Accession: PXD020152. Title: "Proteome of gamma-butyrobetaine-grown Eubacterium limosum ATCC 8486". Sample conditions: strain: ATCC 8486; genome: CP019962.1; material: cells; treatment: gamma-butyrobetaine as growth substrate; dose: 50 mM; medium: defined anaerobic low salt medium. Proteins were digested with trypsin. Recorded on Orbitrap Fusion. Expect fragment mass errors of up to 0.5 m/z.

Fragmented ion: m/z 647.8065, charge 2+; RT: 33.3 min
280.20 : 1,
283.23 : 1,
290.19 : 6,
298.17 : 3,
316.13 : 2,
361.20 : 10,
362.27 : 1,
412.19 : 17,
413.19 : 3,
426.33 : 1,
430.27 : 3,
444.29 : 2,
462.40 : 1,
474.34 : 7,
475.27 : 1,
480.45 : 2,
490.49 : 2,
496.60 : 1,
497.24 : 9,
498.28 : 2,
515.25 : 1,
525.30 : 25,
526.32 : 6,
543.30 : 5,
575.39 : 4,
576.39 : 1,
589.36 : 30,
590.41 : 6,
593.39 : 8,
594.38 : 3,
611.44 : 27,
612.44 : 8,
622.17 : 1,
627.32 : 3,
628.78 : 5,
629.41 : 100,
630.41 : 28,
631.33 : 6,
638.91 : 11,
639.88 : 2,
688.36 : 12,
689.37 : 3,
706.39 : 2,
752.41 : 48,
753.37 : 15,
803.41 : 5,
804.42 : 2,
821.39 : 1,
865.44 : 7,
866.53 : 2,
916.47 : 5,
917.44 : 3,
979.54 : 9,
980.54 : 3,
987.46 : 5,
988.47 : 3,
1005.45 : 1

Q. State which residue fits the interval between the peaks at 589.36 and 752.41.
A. Between the peaks lies a gap of 163.05, matching tyrosine (Y), for which the residue mass is 163.06.

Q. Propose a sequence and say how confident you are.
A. EWNLYDLADR
ID confidence: near certain
Not ruled out: none

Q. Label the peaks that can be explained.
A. 290.19 y2 +DR, 361.20 y3 +A, 474.34 y4 +L, 589.36 y5 +D, 752.41 y6 +Y, 865.44 y7 +L, 979.54 y8 +N, 430.27 b3 +EWN, 543.30 b4 +L, 706.39 b5 +Y, 821.39 b6 +D, 298.17 b2-H2O, 412.19 b3-H2O, 525.30 b4-H2O, 688.36 b5-H2O, 803.41 b6-H2O, 916.47 b7-H2O, 987.46 b8-H2O, 638.91 precursor-H2O²⁺, 362.27 y3 M+1, 475.27 y4 M+1, 590.41 y5 M+1, 753.37 y6 M+1, 866.53 y7 M+1, 980.54 y8 M+1

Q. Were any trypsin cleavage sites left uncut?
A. None.

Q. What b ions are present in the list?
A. b3, b4, b5 and b6.

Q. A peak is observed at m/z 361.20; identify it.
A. You are looking at y3 at m/z 361.20, which corresponds to the last 3 residues (ADR), charge 1+.